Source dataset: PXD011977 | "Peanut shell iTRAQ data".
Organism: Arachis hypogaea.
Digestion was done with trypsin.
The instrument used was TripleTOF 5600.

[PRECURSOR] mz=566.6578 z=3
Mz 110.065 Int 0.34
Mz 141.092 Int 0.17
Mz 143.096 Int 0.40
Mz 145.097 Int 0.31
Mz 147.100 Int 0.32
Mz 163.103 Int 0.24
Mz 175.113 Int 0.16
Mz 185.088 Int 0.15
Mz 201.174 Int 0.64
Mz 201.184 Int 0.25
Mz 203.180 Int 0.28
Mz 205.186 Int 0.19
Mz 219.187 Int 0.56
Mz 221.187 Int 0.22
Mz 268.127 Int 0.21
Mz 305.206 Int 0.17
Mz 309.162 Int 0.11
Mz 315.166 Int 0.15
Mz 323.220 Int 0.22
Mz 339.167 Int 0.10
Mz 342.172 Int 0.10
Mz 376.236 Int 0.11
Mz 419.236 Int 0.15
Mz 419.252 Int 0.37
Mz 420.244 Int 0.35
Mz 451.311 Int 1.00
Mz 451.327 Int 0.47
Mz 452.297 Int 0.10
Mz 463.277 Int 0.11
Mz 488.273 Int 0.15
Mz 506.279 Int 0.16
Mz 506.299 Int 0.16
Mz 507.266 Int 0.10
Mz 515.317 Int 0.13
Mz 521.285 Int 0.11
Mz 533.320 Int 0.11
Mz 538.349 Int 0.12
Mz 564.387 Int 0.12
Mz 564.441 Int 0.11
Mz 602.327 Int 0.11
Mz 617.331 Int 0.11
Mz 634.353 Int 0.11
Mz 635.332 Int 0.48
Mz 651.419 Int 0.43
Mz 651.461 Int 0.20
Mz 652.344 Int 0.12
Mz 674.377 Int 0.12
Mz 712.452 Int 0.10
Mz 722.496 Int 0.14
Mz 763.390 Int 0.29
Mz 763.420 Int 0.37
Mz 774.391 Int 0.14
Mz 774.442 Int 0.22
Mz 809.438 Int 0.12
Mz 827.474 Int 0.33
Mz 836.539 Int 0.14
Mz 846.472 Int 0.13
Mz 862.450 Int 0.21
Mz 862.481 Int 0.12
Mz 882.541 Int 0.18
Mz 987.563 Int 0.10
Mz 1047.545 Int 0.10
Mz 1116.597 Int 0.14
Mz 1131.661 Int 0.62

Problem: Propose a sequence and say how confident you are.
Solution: [iTRAQ8plex]-NSEQVNASIK[iTRAQ8plex] [99%]

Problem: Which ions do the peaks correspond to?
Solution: {"b1": 419.252, "y1": 451.311, "b2-H2O": 488.273, "b2": 506.279, "y2": 564.387, "b3-H2O": 617.331, "b3": 635.332, "y3": 651.419, "b4": 763.390, "b5": 862.450, "b7": 1047.545}

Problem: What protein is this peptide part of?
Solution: SLH domain-containing protein (Ahy_A05g021956, A0A445CZ39), residues 142 to 151.

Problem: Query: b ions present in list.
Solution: b1, b2, b3, b4, b5 and b7.

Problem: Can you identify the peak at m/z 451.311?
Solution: That peak, m/z 451.311, is y1: the last residue (K), charge 1+.